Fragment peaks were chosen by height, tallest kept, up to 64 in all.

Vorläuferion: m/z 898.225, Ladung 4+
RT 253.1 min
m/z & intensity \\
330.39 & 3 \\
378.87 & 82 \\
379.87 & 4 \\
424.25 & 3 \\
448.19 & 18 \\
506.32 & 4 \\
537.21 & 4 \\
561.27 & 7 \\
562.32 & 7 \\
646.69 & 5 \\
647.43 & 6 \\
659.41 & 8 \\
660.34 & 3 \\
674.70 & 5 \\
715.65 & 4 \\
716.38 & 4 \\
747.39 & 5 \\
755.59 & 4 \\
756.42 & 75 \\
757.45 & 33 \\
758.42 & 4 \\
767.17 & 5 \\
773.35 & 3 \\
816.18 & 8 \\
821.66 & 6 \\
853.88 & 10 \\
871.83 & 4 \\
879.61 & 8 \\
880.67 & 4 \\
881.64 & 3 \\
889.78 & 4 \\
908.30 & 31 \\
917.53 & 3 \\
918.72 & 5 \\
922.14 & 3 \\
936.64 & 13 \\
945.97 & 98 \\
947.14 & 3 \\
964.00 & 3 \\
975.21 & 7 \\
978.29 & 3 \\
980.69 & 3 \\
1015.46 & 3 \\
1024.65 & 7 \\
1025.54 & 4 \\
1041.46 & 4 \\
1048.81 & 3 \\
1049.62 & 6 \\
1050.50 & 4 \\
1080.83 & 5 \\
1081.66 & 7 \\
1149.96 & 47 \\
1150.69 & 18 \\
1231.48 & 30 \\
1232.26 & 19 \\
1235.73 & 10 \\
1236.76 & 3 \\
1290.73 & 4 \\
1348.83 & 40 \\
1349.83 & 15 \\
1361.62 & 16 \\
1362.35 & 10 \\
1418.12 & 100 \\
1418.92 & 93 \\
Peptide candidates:
- (tmt)-ALIDMYAEGVADLDEIVLHYPYIPPGEK(tmt) | high, 90%
Calculated monoisotopic mass: 3588.8832 Da; Share of listed intensity explained: 47%; Bonds covered: 9 of 27; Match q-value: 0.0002; Protein: Glutathione S-transferase alpha-3 (Gsta3, P04904); Protein positions: 90-117; Species: Rattus norvegicus; Observed mass: 3588.871 Da
Marked peaks:
b23^2: 1418.12
y5^2: 378.87
y5: 756.42
y18^2 or b19^2: 1149.96
y5 iso1: 757.45
b20^2: 1231.48
b22^2: 1361.62
b6: 936.64
b14^2: 853.88
y22-H2O^3: 879.61
y4: 659.41
b17^2: 1024.65
b16^2: 975.21
y12^2: 821.66
b5: 773.35
y4^2: 330.39
y4 iso1: 660.34

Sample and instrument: Sample origin: Rattus norvegicus. The sample: strain: Han Wistar (RjHan:WI); time: 12 weeks on diet; diet: CDAA and CSAA animals mixed in one TMT plex. Protein digestion was performed with trypsin. Precursors were fragmented using CID; instrument: Orbitrap Fusion Lumos. Fragments were measured at unit resolution, so match them within 0.5 m/z.